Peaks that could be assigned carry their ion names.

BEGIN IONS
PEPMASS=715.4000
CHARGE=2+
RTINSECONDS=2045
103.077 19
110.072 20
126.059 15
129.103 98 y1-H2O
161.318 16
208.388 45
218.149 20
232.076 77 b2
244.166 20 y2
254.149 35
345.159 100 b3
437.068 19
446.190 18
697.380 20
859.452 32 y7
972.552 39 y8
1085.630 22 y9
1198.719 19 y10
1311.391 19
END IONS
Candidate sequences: {"AC[Carbamidomethyl]LILTTQREPK": "90%"}
Chemical formula: C61H108N18O19S
Monoisotopic mass: 1428.7759 Da
Bond coverage: 5 of 11
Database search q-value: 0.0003
From protein: Serine/threonine-protein kinase mTOR (MTOR, P42345)
Measured neutral mass: 1428.785 Da

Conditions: The origin of the sample is Homo sapiens. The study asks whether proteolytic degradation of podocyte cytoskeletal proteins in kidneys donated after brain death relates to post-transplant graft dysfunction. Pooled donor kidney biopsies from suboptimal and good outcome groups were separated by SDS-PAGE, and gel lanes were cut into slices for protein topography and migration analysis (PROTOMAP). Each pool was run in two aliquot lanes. The digestion used trypsin. Recorded on Q Exactive HF.